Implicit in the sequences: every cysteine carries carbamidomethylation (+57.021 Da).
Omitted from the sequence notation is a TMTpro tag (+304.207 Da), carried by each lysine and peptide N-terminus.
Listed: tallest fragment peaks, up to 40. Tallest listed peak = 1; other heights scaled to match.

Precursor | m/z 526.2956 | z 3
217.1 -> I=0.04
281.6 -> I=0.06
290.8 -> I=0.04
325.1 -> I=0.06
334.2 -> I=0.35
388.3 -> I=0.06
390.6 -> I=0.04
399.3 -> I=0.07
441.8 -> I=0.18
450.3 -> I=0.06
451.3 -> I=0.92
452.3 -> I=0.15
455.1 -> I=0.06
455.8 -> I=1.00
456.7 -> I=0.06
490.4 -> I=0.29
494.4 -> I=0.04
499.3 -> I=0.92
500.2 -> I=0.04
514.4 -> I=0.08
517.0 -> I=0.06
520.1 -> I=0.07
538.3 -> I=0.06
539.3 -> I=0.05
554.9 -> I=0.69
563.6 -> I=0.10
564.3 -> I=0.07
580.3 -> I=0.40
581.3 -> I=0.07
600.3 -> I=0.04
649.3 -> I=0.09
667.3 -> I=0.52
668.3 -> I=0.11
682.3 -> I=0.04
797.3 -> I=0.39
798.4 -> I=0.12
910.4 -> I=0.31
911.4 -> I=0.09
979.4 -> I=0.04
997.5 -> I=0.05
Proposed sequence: FETVEESK (fairly confident, 95%)
PTMs: only the fixed ones
Calculated monoisotopic mass: 1575.8641 Da
Share of listed intensity explained: 66%
Bonds covered: 5 of 7
Protein match: Exportin-5 (XPO5, Q9HAV4)
Protein positions: 583-590
Observed mass: 1575.865 Da
Order not fixed by the main ion series: F1-E2, V4-E5
Marked peaks: 334.2 (y3 2+), 451.3 (y1), 455.8 (b5 2+), 499.3 (y6 2+), 538.3 (y2), 554.9 (b7-H2O 2+), 563.6 (b7 2+ or y7 2+), 649.3 (y3-H2O), 667.3 (y3), 668.3 (y3 iso1), 682.3 (b3), 910.4 (b5), 911.4 (b5 iso1)

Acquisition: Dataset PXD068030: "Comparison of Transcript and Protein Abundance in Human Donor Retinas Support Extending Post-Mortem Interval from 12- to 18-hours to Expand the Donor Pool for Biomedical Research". Source species: Homo sapiens. Conditions of this sample: material: retina (macular punch inferior to fovea); mixed in multiplex: post-mortem interval 12 h and 18 h, 7 donors; fraction: high pH fraction 22% acetonitrile. Digest: trypsin. Acquisition details: instrument Orbitrap Eclipse, fragmentation CID. Fragments were measured at unit resolution, so match them within 0.5 m/z.